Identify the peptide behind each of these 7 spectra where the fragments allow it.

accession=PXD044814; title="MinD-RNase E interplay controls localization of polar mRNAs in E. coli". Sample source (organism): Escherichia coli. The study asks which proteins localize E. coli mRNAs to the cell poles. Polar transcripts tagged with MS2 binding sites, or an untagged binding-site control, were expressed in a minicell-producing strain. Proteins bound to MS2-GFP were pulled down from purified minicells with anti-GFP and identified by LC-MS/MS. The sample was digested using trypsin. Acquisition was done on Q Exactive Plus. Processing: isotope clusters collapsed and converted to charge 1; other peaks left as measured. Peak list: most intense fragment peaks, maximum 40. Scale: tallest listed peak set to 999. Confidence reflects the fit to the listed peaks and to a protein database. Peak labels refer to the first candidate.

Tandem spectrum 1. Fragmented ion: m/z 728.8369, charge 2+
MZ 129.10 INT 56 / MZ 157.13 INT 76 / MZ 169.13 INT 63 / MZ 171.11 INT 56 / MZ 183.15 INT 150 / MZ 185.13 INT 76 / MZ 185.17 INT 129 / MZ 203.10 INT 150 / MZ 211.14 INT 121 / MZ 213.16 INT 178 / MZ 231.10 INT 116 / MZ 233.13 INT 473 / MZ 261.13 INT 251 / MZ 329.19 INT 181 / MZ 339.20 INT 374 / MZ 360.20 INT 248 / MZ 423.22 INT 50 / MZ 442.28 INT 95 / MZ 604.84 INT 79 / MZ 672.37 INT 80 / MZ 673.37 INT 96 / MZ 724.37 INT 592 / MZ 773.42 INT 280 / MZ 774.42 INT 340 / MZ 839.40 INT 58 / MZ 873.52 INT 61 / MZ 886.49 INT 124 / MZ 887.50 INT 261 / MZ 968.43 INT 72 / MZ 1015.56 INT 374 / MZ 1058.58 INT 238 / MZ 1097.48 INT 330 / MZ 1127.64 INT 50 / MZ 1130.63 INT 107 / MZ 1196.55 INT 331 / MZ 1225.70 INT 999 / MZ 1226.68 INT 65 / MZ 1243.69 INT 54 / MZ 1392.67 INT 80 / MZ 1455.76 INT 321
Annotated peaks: y3 at 423.22; y6 at 724.37; y7 at 839.40; y8 at 968.43; y9 at 1097.48; y10 at 1196.55; b2 at 261.13; b3 at 360.20; y1-H2O at 129.10; a2 at 233.13
Suggested sequence: M[Oxidation]LVEEDPGFFEK
Confidence in the match: secure

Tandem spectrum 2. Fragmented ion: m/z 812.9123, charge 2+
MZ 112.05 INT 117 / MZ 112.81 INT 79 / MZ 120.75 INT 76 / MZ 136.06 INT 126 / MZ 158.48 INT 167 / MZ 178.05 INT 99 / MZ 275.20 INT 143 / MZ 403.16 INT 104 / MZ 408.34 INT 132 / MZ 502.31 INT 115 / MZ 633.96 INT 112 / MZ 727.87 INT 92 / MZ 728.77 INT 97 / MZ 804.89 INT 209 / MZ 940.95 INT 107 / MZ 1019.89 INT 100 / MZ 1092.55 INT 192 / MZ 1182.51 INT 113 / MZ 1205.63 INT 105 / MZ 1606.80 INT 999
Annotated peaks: y2 at 275.20; y9 at 1092.55; y10 at 1205.63; b4-NH3 at 403.16
Suggested sequence: QSGFLSQMWIGDKK
Confidence in the match: uncertain

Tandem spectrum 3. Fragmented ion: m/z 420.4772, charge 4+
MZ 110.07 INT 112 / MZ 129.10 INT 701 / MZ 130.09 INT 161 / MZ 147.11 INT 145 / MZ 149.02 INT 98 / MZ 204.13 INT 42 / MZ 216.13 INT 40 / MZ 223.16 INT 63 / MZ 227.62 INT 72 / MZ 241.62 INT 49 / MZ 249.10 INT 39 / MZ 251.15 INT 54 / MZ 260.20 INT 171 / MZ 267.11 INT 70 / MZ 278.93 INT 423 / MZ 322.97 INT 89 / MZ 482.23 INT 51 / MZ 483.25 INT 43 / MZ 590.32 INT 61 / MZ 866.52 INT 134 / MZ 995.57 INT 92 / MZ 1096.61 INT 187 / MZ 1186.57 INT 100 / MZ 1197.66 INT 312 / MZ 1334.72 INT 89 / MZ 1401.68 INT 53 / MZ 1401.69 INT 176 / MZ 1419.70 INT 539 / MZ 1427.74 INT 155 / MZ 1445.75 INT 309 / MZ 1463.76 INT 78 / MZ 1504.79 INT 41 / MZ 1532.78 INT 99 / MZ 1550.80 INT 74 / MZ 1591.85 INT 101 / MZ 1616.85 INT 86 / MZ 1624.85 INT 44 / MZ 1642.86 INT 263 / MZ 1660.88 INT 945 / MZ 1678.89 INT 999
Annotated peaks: y1 at 147.11; y2 at 260.20; y7 at 866.52; y8 at 995.57; y9 at 1096.61; y10 at 1197.66; y11 at 1334.72; y12 at 1463.76; y13 at 1591.85; b2 at 216.13; b4 at 482.23; b4 2+ at 241.62; b12 at 1419.70; b13 at 1532.78; y1-H2O at 129.10; y1-NH3 at 130.09; y12-H2O at 1445.75; b12-H2O at 1401.69; a13 at 1504.79; p at 1678.89; immonium H at 110.07
Suggested sequence: SKEHTTEHLRAELK
Confidence in the match: secure

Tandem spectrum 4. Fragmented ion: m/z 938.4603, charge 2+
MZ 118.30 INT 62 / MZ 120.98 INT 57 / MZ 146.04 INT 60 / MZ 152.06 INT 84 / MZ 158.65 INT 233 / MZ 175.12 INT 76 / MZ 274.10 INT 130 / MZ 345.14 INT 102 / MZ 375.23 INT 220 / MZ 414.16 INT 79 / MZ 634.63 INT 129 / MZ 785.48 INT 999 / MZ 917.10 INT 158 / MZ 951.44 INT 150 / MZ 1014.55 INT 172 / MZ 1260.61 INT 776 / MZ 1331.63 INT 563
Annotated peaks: y1 at 175.12; y3 at 375.23; y7 at 785.48; y9 at 1014.55; y11 at 1260.61; b3 at 274.10; b4 at 345.14; b5-H2O at 414.16
Suggested sequence: SADASLADMNDPSLITVR
Confidence in the match: probable

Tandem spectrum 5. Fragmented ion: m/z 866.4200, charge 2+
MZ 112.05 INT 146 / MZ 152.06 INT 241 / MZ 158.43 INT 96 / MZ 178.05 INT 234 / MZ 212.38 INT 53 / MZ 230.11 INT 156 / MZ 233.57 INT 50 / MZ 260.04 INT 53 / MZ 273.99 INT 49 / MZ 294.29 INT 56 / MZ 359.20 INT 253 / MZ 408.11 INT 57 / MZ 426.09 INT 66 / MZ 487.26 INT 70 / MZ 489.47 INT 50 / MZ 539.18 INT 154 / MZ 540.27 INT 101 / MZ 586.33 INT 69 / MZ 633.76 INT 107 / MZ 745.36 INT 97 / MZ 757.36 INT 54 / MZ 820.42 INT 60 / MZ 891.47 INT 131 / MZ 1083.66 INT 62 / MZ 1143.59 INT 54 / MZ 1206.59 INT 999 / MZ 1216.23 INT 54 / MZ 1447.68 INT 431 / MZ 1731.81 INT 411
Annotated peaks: y3 at 359.20; y4 at 487.26; y5 at 586.33; y7 at 820.42; y8 at 891.47; y11 at 1206.59; y14 2+ at 745.36
Suggested sequence: ELGPEPM[Oxidation]AAAYVQPSR
Confidence in the match: probable

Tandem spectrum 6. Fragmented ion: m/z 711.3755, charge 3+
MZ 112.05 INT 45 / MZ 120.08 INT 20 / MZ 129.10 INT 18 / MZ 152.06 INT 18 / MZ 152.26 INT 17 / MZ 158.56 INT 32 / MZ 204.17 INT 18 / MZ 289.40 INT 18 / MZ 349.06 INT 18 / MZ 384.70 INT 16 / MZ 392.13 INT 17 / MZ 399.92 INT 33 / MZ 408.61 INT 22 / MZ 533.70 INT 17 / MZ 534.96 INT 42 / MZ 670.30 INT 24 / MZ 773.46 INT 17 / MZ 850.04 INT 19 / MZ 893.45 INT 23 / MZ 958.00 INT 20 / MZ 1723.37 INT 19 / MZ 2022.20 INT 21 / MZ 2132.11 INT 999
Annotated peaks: y8 at 893.45; b18 2+ at 958.00; y1-H2O at 129.10; p at 2132.11
Suggested sequence: VVRGDAELAQSISMTRAEAK
Confidence in the match: uncertain

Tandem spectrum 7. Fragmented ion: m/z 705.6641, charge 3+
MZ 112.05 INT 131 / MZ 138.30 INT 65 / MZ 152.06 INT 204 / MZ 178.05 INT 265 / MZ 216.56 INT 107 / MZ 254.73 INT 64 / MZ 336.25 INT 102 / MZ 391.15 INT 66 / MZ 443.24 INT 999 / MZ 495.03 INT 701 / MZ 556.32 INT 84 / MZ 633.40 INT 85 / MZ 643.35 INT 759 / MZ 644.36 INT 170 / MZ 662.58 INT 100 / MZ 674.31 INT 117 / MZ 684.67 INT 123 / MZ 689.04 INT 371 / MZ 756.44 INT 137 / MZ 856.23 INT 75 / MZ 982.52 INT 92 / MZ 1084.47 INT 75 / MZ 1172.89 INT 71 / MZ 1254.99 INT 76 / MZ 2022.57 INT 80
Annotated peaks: y4 at 443.24; y5 at 556.32; y6 at 643.35; y7 at 756.44
Suggested sequence: IHGLADC[Carbamidomethyl]M[Oxidation]QGEMISLPGNR
Confidence in the match: outside chance
Alternatives: IHGLADC[Carbamidomethyl]MQGEM[Oxidation]ISLPGNR (outside chance)
The site of the modification is ambiguous.